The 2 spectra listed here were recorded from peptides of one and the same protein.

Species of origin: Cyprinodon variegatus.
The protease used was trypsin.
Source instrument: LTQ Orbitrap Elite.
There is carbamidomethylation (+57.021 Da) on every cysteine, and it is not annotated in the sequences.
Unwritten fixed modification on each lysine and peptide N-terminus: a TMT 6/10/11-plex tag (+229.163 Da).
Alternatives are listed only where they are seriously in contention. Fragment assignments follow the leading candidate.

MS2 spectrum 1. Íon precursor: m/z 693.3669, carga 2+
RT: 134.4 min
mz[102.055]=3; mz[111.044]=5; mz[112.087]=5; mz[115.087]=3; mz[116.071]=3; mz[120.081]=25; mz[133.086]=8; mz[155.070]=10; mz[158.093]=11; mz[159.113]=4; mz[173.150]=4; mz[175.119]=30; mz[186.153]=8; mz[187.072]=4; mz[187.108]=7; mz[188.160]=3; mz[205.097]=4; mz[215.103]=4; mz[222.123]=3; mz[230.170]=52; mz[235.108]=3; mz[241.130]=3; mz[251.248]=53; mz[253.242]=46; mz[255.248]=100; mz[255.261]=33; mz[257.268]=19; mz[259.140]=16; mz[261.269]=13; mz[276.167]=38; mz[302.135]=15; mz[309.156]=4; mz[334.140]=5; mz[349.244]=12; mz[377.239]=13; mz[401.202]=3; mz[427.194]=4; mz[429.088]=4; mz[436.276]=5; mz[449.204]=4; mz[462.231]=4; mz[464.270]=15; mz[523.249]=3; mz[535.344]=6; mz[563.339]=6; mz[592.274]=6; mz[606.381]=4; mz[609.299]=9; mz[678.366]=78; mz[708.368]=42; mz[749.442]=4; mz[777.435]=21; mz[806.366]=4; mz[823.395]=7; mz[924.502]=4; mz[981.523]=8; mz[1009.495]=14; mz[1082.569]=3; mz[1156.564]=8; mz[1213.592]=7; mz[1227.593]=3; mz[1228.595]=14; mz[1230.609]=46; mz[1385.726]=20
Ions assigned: 175.119 (y1 +R); 276.167 (y2 +T); 462.231 (y4 +GE); 609.299 (y5 +F); 708.368 (y6 +V); 823.395 (y7 +D); 1009.495 (y9 +SV); 377.239 (b1 +F); 464.270 (b2 +S); 563.339 (b3 +V); 678.366 (b4 +D); 777.435 (b5 +V); 924.502 (b6 +F); 981.523 (b7 +G); 158.093 (y1-NH3); 259.140 (y2-NH3); 592.274 (y5-NH3); 806.366 (y7-NH3); 349.244 (a1); 436.276 (a2); 535.344 (a3); 749.442 (a5); 1385.726 (parent); 159.113 (internal-SV-CO); 187.072 (internal-GE); 187.108 (internal-SV); 205.097 (internal-FG); 215.103 (internal-VD); 302.135 (internal-SVD); 334.140 (internal-FGE); 401.202 (internal-SVDV); 102.055 (imm(E)); 112.087 (imm(R-NH3)); 120.081 (imm(F)); 230.170 (tag ion)
Best match: FSVDVFGETR
Confidence: 0.99

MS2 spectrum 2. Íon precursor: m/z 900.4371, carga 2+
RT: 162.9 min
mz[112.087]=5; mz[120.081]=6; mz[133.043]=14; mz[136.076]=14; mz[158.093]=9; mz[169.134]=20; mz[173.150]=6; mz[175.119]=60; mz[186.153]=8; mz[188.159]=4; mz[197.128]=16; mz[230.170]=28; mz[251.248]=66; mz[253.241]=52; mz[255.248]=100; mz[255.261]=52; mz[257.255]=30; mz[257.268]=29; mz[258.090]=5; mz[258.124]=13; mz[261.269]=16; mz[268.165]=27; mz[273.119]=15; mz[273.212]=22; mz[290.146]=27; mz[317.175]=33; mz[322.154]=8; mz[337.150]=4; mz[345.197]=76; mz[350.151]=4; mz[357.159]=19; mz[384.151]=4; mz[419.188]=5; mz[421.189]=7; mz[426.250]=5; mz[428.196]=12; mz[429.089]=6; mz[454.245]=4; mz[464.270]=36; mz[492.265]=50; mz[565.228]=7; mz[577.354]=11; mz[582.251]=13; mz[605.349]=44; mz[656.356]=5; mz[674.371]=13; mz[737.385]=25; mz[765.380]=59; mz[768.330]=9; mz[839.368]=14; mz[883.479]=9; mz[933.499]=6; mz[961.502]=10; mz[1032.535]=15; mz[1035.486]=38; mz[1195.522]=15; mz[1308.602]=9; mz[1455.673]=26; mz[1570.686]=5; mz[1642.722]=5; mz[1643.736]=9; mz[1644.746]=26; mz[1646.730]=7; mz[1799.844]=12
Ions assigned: 175.119 (y1 +R); 290.146 (y2 +D); 419.188 (y3 +E); 582.251 (y4 +Y); 768.330 (y5 +W); 839.368 (y6 +A); 1035.486 (y8 +PV); 1195.522 (y9 +C); 1308.602 (y10 +L); 1455.673 (y11 +F); 345.197 (b1 +D); 492.265 (b2 +F); 605.349 (b3 +L); 765.380 (b4 +C); 961.502 (b6 +PV); 1032.535 (b7 +A); 158.093 (y1-NH3); 273.119 (y2-NH3); 565.228 (y4-NH3); 464.270 (a2); 577.354 (a3); 737.385 (a4); 169.134 (internal-PV-CO); 197.128 (internal-PV); 258.090 (internal-CP); 258.124 (internal-AW); 268.165 (internal-PVA); 322.154 (internal-WY-CO); 350.151 (internal-WY); 357.159 (internal-CPV); 421.189 (internal-FLC); 428.196 (internal-CPVA); 454.245 (internal-PVAW); 112.087 (imm(R-NH3)); 120.081 (imm(F)); 133.043 (imm(C(cam))); 136.076 (imm(Y)); 230.170 (tag ion)
Best match: DFLCPVAWYEDR
Confidence: 0.99

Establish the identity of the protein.
Homogentisate 1,2-dioxygenase (A0A3Q2CKA6).

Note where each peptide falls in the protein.
FSVDVFGETR (188-197), DFLCPVAWYEDR (226-237).

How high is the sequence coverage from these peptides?
22 of 443 residues covered (5%).